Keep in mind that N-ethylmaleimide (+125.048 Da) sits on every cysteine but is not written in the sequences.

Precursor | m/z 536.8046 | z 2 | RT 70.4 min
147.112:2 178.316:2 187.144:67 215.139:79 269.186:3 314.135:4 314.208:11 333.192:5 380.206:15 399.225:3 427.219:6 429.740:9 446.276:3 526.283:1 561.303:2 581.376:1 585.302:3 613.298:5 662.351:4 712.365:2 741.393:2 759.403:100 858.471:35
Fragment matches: y1 (147.112), a2 (187.144), b2 (215.139), internal PTD (314.135), b3 (314.208), y2 (333.192), y6²⁺ (380.206), internal PTDL (427.219), y7²⁺ (429.740), y3 (446.276), y4 (561.303), internal PTDLW (613.298), y5 (662.351), y6-H2O (741.393), y6 (759.403), y7 (858.471)
Proposed peptide: TLVPTDLWK - secure
Theoretical neutral mass: 1071.5964 Da; Explained intensity: 96%; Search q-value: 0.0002; Observed mass: 1071.595 Da

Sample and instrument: The study's record names Yarrowia lipolytica and Rhodotorula toruloides. Recorded for this sample: strain: IFO0880; material: cells; method: label-free data-dependent acquisition, Orbitrap Fusion Lumos. Proteins were digested with trypsin. Frag. method: HCD.